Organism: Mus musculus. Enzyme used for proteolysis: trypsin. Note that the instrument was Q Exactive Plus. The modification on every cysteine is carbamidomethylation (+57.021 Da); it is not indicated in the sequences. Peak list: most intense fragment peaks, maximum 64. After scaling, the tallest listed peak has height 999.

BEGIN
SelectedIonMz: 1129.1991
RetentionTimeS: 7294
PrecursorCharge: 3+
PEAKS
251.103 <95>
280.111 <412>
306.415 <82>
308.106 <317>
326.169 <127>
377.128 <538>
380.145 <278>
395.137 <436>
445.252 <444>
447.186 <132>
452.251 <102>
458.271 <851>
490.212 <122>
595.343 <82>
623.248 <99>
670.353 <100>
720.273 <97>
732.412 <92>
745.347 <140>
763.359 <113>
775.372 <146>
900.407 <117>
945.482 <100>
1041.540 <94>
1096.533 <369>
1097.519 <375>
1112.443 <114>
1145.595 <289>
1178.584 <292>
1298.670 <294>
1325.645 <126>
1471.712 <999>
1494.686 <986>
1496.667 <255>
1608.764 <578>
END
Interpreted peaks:
280.11 a2
308.11 b2
326.17 internal PEV
377.13 b3-H2O
395.14 b3
445.25 y4
447.19 internal PGYE
490.21 b4-H2O
595.34 internal PEVVAV
623.25 b5
720.27 b6-NH3
775.37 y8
945.48 y10
1145.60 y12
1471.71 y16
1608.76 y17
Top candidate: CFSIDNPGYEPEVVAVHPGGDTVAVGGTDGNVR, probability 0.90
Modifications: only the fixed ones | Elemental formula: C145H221N41O51S | Precursor mass error: +2.2 ppm | Matched intensity: 50% | Backbone bonds with an ion: 9 of 32 | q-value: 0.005 | Protein: WD repeat-containing protein 1 (Wdr1, O88342) | Position in protein: 438-470 | Organism: Mus musculus | Observed mass: 3384.575 Da | Stretches of unproven order: C1-F2, I4-D5, N6-V16, P18-D21, T22-V23, A24-V25, G26-D29, G30-R33